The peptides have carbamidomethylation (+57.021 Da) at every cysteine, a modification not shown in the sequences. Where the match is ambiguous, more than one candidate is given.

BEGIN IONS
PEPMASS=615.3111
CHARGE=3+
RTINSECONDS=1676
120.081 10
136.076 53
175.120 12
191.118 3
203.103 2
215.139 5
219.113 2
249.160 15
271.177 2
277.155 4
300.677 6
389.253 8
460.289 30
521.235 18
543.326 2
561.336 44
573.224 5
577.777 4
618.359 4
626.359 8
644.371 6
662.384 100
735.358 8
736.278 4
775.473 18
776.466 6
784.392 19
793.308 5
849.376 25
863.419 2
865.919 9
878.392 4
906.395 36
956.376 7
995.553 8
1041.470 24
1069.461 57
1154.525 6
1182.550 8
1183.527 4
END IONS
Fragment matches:
  175.120 y(1) +R
  389.253 y(3) +TL
  460.289 y(4) +A
  561.336 y(5) +T
  662.384 y(6) +T
  775.473 y(7) +I
  995.553 y(9) +GY
  784.392 y(14)(2+)
  865.919 y(15)(2+) +Y
  277.155 b(2) +LY
  849.376 b(7)
  906.395 b(8) +G
  1069.461 b(9) +Y
  1182.550 b(10) +I
  271.177 y(2)-NH3
  543.326 y(5)-H2O
  644.371 y(6)-H2O
  249.160 a(2)
  1041.470 a(9)
  203.103 int TT
  215.139 int IT
  136.076 immonium Y
Candidate: LYDREGN(deam)GYITTATLR
Conf.: 0.95
Also possible: none found
PTMs: deamidation on N7 | Precursor error: +0.2 ppm | Backbone bonds with an ion: 10 of 15 | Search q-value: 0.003 | Stretches of unproven order: D3-N7, T14-L15

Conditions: Species sampled: Periplaneta americana. The sample: material: brain tissue; treatment: commercial pesticide (Laxman Rekha). Enzymatic digestion was performed using trypsin. Measured on Q Exactive (HCD).